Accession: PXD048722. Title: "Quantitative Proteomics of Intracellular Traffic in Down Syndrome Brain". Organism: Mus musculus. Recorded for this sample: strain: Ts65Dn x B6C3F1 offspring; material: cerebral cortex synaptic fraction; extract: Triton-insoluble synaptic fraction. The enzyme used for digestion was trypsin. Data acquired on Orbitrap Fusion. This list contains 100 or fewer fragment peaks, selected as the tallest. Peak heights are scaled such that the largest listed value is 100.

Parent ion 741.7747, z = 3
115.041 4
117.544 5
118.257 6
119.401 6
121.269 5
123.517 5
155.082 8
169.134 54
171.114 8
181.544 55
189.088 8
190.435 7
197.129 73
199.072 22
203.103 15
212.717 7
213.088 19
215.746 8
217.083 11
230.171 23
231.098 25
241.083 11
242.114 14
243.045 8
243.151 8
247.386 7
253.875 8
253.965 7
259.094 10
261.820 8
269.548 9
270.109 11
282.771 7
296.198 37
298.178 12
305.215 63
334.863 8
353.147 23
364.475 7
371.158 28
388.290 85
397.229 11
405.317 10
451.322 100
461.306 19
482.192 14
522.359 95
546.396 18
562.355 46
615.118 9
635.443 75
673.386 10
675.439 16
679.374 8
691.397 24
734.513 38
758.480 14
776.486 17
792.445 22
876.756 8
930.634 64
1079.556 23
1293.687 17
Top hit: ESATEEK[TMTpro]LTPVVLAK[TMTpro]
ID confidence: 99%
Other candidates: none
Chemical formula: C87[13C]14H173N19[15N]4O31 | Calculated monoisotopic mass: 2222.3019 Da | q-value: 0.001 | Protein match: Dynactin subunit 2 (Dctn2, Q99KJ8) | Position in protein: 126-140 | Species: Mus musculus | Measured neutral mass: 2222.302 Da | Order not shown by the fragments: E1-S2, A3-K7, L8-T9, P10-V11
Fragment ions: y1 (451.322) | y2 (522.359) | y3 (635.443) | y4 (734.513) | y6 (930.634) | b2 (217.083) | b7 (1079.556) | b9 (1293.687) | b2-H2O (199.072) | b3-H2O (270.109) | b4-H2O (371.158) | a2 (189.088) | PVV internal (296.198) | TPV internal (298.178) | EEK[TMTpro]-H2O internal (673.386) | EK[TMTpro]L internal (675.439) | EEK[TMTpro] internal (691.397) | EK[TMTpro]LT internal (776.486) | TEEK[TMTpro] internal (792.445) | tag ion (305.215)